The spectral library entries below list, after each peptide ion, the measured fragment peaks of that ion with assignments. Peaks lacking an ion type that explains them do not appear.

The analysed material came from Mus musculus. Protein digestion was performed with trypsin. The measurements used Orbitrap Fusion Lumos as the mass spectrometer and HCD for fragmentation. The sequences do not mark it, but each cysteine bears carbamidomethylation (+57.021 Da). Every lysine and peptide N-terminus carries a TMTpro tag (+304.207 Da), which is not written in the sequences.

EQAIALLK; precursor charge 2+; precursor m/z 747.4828
305.215	268	tag ion
384.225	49	int. QAIA
406.262	113	a1
434.257	466	b1
451.320	999	y1
534.321	86	a2
562.315	379	b2
564.405	540	y2
605.360	154	a3
633.353	797	b3
677.489	376	y3
738.475	53	prec-H2O++
817.474	929	b5
861.608	197	y5
902.565	56	a6
930.559	713	b6
932.647	144	y6
1043.644	368	b7
Probability: 99%

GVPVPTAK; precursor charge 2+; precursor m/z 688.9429
305.215	352	tag ion
362.236	597	b1
433.311	389	a2
451.319	395	y1
461.305	999	b2
522.358	228	y2
623.406	107	y3
657.430	375	b4
680.433	433	prec-NH3++
720.458	845	y4
916.580	262	y6
Probability: 99%